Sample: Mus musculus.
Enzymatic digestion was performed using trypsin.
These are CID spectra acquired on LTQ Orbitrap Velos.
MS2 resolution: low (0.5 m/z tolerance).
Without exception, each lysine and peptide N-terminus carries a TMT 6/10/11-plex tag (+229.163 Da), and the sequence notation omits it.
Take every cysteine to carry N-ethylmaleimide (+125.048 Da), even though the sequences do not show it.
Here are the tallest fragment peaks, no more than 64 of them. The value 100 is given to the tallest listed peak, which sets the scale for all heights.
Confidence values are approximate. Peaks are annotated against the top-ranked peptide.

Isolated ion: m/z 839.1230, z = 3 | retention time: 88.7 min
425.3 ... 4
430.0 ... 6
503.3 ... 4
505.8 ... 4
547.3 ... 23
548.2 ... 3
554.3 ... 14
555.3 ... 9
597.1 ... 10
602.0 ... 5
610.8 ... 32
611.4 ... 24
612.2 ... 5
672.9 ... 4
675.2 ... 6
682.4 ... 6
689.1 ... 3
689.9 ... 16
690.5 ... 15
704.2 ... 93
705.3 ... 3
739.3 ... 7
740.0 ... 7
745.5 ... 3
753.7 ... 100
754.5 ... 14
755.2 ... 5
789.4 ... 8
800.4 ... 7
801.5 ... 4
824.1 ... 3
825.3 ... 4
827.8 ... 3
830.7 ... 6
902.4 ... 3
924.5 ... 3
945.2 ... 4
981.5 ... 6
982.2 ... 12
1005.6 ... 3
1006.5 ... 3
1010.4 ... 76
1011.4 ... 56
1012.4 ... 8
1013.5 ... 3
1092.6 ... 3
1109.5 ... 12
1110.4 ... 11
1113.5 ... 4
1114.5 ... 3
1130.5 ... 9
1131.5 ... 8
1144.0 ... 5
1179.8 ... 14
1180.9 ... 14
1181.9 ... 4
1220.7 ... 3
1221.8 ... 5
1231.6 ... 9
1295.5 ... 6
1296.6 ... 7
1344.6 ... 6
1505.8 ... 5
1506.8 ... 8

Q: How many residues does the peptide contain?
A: 17 residues.

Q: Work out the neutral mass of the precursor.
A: Neutral mass = 3 × (m/z − 1.00728) = 2514.347 Da.

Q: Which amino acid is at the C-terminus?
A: R, that is, arginine.

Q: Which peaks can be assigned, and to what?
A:
425.3 → y3
554.3 → y4
800.4 → y6
1010.4 → y8
505.8 → y8^2
1109.5 → y9
1295.5 → y10
430.0 → b4^2
1005.6 → b5
503.3 → b5^2
1220.7 → b7
610.8 → b7^2
704.2 → b8^2
1505.8 → b9
753.7 → b9^2
981.5 → b13^2
801.5 → y6 13C
1011.4 → y8 13C

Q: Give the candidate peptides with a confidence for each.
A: GKITFSQWVPLMDESYR
Match confidence: 99%

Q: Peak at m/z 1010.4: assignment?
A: The ion at m/z 1010.4 is y8, corresponding to the last 8 residues (PLMDESYR), charge 1+.

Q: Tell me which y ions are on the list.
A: y3, y4, y6, y8, y9 and y10.

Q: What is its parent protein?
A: Bifunctional epoxide hydrolase 2 (Ephx2, P34914), residues 56 to 72.

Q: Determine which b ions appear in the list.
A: b4, b5, b7, b8, b9 and b13.